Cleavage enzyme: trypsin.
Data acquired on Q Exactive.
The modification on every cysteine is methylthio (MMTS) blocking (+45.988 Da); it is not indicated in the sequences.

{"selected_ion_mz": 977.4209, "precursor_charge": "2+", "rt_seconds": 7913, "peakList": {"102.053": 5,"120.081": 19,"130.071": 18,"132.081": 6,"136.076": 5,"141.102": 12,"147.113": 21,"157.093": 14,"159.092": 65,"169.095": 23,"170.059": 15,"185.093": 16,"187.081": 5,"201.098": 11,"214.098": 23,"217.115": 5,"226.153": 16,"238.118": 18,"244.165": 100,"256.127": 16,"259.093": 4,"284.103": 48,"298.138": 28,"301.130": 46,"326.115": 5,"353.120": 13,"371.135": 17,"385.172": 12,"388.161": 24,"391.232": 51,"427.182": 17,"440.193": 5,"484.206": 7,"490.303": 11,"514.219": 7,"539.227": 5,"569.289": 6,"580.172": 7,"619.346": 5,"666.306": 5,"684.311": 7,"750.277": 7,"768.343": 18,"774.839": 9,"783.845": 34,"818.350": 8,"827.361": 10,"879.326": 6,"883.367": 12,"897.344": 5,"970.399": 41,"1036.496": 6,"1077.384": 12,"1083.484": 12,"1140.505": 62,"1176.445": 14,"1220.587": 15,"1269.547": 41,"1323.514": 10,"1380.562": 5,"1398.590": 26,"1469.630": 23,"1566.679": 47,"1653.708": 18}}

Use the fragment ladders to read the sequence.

In neutral form, the 2+ precursor at m/z 977.4209 has a mass of 1952.827 Da.

y series (read from the C-terminus; start 19.018, water plus a proton):
y1 147.113: +128.095 = K
y2 244.165: +97.052 = P
y3 391.232: +147.067 = F
y4 490.303: +99.071 = V
y5 619.346: +129.043 = E
y6 768.343: +148.997 = C(+45.99)
y7 883.367: +115.024 = D
y8 970.399: +87.032 = S
y9 1083.484: +113.085 = L/I
y10 1140.505: +57.021 = G
y11 1269.547: +129.042 = E
y12 1398.590: +129.043 = E
y13 1469.630: +71.040 = A
y14 1566.679: +97.049 = P
y15 1653.708: +87.029 = S
From the last y ion to the whole peptide (MH+): 300.13 = maybe H + Y, or N + W; order not shown

From the N-terminus, the b series, with one proton (1.007) as its origin:
b2 301.130: +300.123 = maybe H + Y, or N + W; order not shown
b3 388.161: +87.031 = S

The steps fix [300.123 Da]SPAEEGLSDCEVFPK, where a mass stands for residues that they leave open. Each L may be isoleucine.

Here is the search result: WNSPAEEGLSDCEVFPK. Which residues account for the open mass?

Gap 300.123 -> WN (300.122)
Its calculated mass is 1952.828 Da, and the precursor gives 1952.827.

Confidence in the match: very high
Peak identities: 244.165: y(2), 159.092: imm. W, 1140.505: y(10), 391.232: y(3), 284.103: b(2)-NH3, 1566.679: y(14), 301.130: b(2), 970.399: y(8), 1269.547: y(11), 783.845: y(14)²⁺, 298.138: int(PAE), 1398.590: y(12), 388.161: b(3), 1469.630: y(13), 147.113: y(1), 120.081: imm. F, 768.343: y(6), 238.118: int(SPA-H2O), 1653.708: y(15), 427.182: int(PAEE), 371.135: b(3)-NH3, 185.093: int(SP), 256.127: int(SPA), 226.153: y(2)-H2O, 1083.484: y(9), 883.367: y(7), 385.172: int(SPAE), 490.303: y(4), 827.361: y(15)²⁺, 774.839: y(14)-H2O²⁺, 818.350: y(15)-H2O²⁺, 484.206: int(PAEEG), 539.227: b(5)-NH3, 619.346: y(5), 259.093: int(EE)